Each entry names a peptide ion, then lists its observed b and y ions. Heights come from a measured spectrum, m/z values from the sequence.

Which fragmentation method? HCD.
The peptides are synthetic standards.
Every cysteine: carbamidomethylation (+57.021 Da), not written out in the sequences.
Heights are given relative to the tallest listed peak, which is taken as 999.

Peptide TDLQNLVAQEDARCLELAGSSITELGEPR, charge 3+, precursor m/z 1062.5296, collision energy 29
mz 175.119 intensity 107 y1+
mz 217.082 intensity 195 b2+
mz 272.172 intensity 926 y2+
mz 330.166 intensity 255 b3+
mz 401.209 intensity 176 y7++
mz 401.214 intensity 176 y3+
mz 458.225 intensity 589 b4+
mz 458.236 intensity 589 y4+
mz 571.320 intensity 271 y5+
mz 685.352 intensity 438 b6+
mz 700.362 intensity 172 y6+
mz 784.420 intensity 320 b7+
mz 801.410 intensity 529 y7+
mz 807.881 intensity 66 b14++
mz 855.457 intensity 116 b8+
mz 914.494 intensity 264 y8+
mz 928.944 intensity 173 b16++
mz 980.002 intensity 188 y18++
mz 985.486 intensity 127 b17++
mz 1001.526 intensity 336 y9+
mz 1037.515 intensity 165 y19++
mz 1088.558 intensity 303 y10+
mz 1102.037 intensity 156 y20++
mz 1145.580 intensity 999 y11+
mz 1166.066 intensity 243 y21++
mz 1193.089 intensity 141 b22++
mz 1201.584 intensity 817 y22++
mz 1216.617 intensity 491 y12+
mz 1243.613 intensity 93 b23++
mz 1251.119 intensity 591 y23++
mz 1307.661 intensity 127 y24++
mz 1329.701 intensity 254 y13+
mz 1364.677 intensity 214 b25++
mz 1364.682 intensity 214 y25++
mz 1458.743 intensity 138 y14+

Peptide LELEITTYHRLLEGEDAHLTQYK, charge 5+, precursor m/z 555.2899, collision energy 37
mz 147.113 intensity 236 y1+
mz 243.134 intensity 999 b2+
mz 310.176 intensity 267 y2+
mz 356.218 intensity 81 b3+
mz 395.216 intensity 200 y6++
mz 430.735 intensity 154 y7++
mz 438.235 intensity 61 y3+
mz 457.254 intensity 25 b11+++
mz 485.261 intensity 77 b4+
mz 488.248 intensity 50 y8++
mz 539.282 intensity 331 y4+
mz 581.280 intensity 55 y10++
mz 603.980 intensity 97 y15+++
mz 645.802 intensity 23 y11++
mz 652.366 intensity 325 y5+
mz 658.334 intensity 185 y16+++
mz 692.017 intensity 97 y17+++
mz 725.699 intensity 153 y18+++
mz 789.425 intensity 123 y6+
mz 806.408 intensity 27 y20+++
mz 836.936 intensity 56 y14++
mz 905.466 intensity 80 y15++
mz 975.489 intensity 59 y8+
mz 986.997 intensity 72 y16++
mz 1037.521 intensity 81 y17++
mz 1088.045 intensity 69 y18++
mz 1161.553 intensity 35 y10+
mz 1290.596 intensity 30 y11+

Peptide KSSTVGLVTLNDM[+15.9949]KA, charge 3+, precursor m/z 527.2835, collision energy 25
mz 218.150 intensity 51 y2+
mz 280.656 intensity 28 b6++
mz 297.631 intensity 36 y5++
mz 337.198 intensity 131 b7++
mz 354.173 intensity 137 y6++
mz 365.185 intensity 105 y3+
mz 386.732 intensity 126 b8++
mz 404.214 intensity 24 b4+
mz 404.697 intensity 294 y7++
mz 437.256 intensity 250 b9++
mz 454.231 intensity 147 y8++
mz 480.212 intensity 132 y4+
mz 493.798 intensity 16 b10++
mz 503.282 intensity 65 b5+
mz 560.304 intensity 338 b6+
mz 594.255 intensity 769 y5+
mz 608.333 intensity 23 b12++
mz 673.388 intensity 999 b7+
mz 707.339 intensity 391 y6+
mz 726.374 intensity 38 y14++
mz 772.456 intensity 469 b8+
mz 808.387 intensity 765 y7+
mz 873.504 intensity 231 b9+
mz 907.455 intensity 98 y8+
mz 986.588 intensity 24 b10+

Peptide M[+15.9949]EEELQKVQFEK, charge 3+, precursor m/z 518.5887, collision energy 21
mz 147.113 intensity 102 y1+
mz 276.155 intensity 17 y2+
mz 277.085 intensity 215 b2+
mz 389.727 intensity 182 y6++
mz 406.128 intensity 64 b3+
mz 423.224 intensity 72 y3+
mz 452.708 intensity 20 b7++
mz 453.756 intensity 251 y7++
mz 510.298 intensity 356 y8++
mz 535.170 intensity 101 b4+
mz 551.282 intensity 209 y4+
mz 574.819 intensity 412 y9++
mz 639.340 intensity 999 y10++
mz 648.255 intensity 28 b5+
mz 650.351 intensity 172 y5+
mz 703.862 intensity 480 y11++
mz 776.313 intensity 50 b6+
mz 778.446 intensity 69 y6+

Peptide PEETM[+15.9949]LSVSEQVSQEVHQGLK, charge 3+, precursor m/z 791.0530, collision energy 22
mz 147.113 intensity 163 y1+
mz 227.103 intensity 870 b2+
mz 317.218 intensity 152 y3+
mz 356.145 intensity 460 b3+
mz 445.277 intensity 330 y4+
mz 457.193 intensity 88 b4+
mz 513.272 intensity 134 y9++
mz 582.336 intensity 107 y5+
mz 604.228 intensity 162 b5+
mz 734.873 intensity 307 y13++
mz 784.407 intensity 151 y14++
mz 810.447 intensity 148 y7+
mz 827.923 intensity 409 y15++
mz 884.465 intensity 587 y16++
mz 903.413 intensity 173 b8+
mz 938.505 intensity 145 y8+
mz 957.983 intensity 132 y17++
mz 1008.507 intensity 544 y18++
mz 1025.537 intensity 839 y9+
mz 1073.028 intensity 999 y19++
mz 1113.023 intensity 126 b20++
mz 1137.550 intensity 182 y20++

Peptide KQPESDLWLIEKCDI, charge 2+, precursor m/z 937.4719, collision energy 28
mz 257.161 intensity 522 b2+
mz 407.159 intensity 529 y3+
mz 535.254 intensity 790 y4+
mz 664.297 intensity 999 y5+
mz 777.381 intensity 790 y6+
mz 809.395 intensity 922 y13++
mz 814.411 intensity 523 b13++
mz 871.925 intensity 581 b14++
mz 890.465 intensity 422 y7+
mz 984.479 intensity 264 b8+
mz 1097.563 intensity 427 b9+
mz 1210.647 intensity 469 b10+

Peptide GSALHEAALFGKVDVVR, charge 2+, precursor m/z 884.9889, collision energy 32
mz 175.119 intensity 319 y1+
mz 216.098 intensity 104 b3+
mz 274.187 intensity 75 y2+
mz 329.182 intensity 69 b4+
mz 373.256 intensity 500 y3+
mz 466.241 intensity 637 b5+
mz 488.283 intensity 148 y4+
mz 587.351 intensity 125 y5+
mz 595.283 intensity 807 b6+
mz 652.372 intensity 72 y12++
mz 666.321 intensity 484 b7+
mz 715.446 intensity 103 y6+
mz 720.902 intensity 861 y13++
mz 737.358 intensity 540 b8+
mz 772.468 intensity 649 y7+
mz 777.444 intensity 172 y14++
mz 812.962 intensity 62 y15++
mz 850.442 intensity 375 b9+
mz 919.536 intensity 792 y8+
mz 997.510 intensity 179 b10+
mz 1032.620 intensity 581 y9+
mz 1103.657 intensity 688 y10+
mz 1174.694 intensity 999 y11+
mz 1303.737 intensity 791 y12+
mz 1396.722 intensity 87 b14+
mz 1440.796 intensity 282 y13+
mz 1594.859 intensity 20 b16+

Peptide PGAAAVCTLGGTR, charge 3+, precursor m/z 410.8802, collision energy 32
mz 155.081 intensity 171 b2+
mz 175.119 intensity 243 y1+
mz 226.119 intensity 61 b3+
mz 252.150 intensity 42 y5++
mz 390.210 intensity 999 y4+
mz 503.294 intensity 575 y5+
mz 627.292 intensity 85 b7+
mz 728.340 intensity 93 b8+

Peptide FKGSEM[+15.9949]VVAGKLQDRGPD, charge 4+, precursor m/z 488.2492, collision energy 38
mz 134.045 intensity 105 y1+
mz 231.098 intensity 226 y2+
mz 275.137 intensity 29 b5++
mz 276.171 intensity 142 b2+
mz 288.119 intensity 79 y3+
mz 333.192 intensity 27 b3+
mz 348.655 intensity 226 b6++
mz 400.698 intensity 18 y7++
mz 420.224 intensity 42 b4+
mz 444.220 intensity 320 y4+
mz 464.746 intensity 332 y8++
mz 493.257 intensity 498 y9++
mz 528.775 intensity 999 y10++
mz 549.267 intensity 279 b5+
mz 559.247 intensity 378 y5+
mz 578.309 intensity 387 y11++
mz 627.844 intensity 81 y12++
mz 687.306 intensity 706 y6+
mz 696.302 intensity 270 b6+
mz 795.371 intensity 98 b7+
mz 800.390 intensity 986 y7+
mz 928.485 intensity 44 y8+
mz 985.506 intensity 207 y9+
mz 1056.543 intensity 155 y10+

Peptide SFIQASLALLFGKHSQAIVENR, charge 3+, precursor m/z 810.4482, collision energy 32
mz 175.119 intensity 207 y1+
mz 235.108 intensity 999 b2+
mz 289.162 intensity 225 y2+
mz 348.192 intensity 192 b3+
mz 517.273 intensity 154 y4+
mz 527.275 intensity 147 y9++
mz 693.368 intensity 211 y12++
mz 749.910 intensity 217 y13++
mz 806.452 intensity 350 y14++
mz 829.453 intensity 188 y7+
mz 841.970 intensity 501 y15++
mz 898.513 intensity 301 y16++
mz 916.485 intensity 221 y8+
mz 942.029 intensity 624 y17++
mz 977.547 intensity 984 y18++
mz 1041.576 intensity 647 y19++
mz 1053.544 intensity 474 y9+
mz 1098.118 intensity 209 y20++
mz 1238.660 intensity 219 y11+
mz 1385.728 intensity 213 y12+

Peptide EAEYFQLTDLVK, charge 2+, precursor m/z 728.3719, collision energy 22
mz 147.113 intensity 543 y1+
mz 201.087 intensity 313 b2+
mz 246.181 intensity 202 y2+
mz 330.130 intensity 634 b3+
mz 359.265 intensity 109 y3+
mz 408.745 intensity 19 y7++
mz 474.292 intensity 371 y4+
mz 482.279 intensity 126 y8++
mz 493.193 intensity 248 b4+
mz 563.811 intensity 236 y9++
mz 575.340 intensity 646 y5+
mz 628.332 intensity 215 y10++
mz 640.261 intensity 191 b5+
mz 663.851 intensity 43 y11++
mz 688.424 intensity 751 y6+
mz 768.320 intensity 95 b6+
mz 816.483 intensity 937 y7+
mz 881.404 intensity 83 b7+
mz 963.551 intensity 999 y8+
mz 982.452 intensity 48 b8+
mz 1097.479 intensity 17 b9+
mz 1126.614 intensity 456 y9+
mz 1210.563 intensity 34 b10+
mz 1255.657 intensity 168 y10+
mz 1309.631 intensity 78 b11+
mz 1326.694 intensity 6 y11+

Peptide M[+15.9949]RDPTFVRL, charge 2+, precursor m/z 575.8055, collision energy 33
mz 132.102 intensity 40 y1+
mz 288.203 intensity 31 y2+
mz 304.144 intensity 31 b2+
mz 366.724 intensity 41 y6++
mz 387.271 intensity 28 y3+
mz 419.171 intensity 377 b3+
mz 502.288 intensity 58 y8++
mz 510.258 intensity 140 b8++
mz 534.340 intensity 50 y4+
mz 617.271 intensity 63 b5+
mz 635.388 intensity 33 y5+
mz 732.440 intensity 999 y6+
mz 764.340 intensity 103 b6+
mz 847.467 intensity 192 y7+
mz 863.408 intensity 54 b7+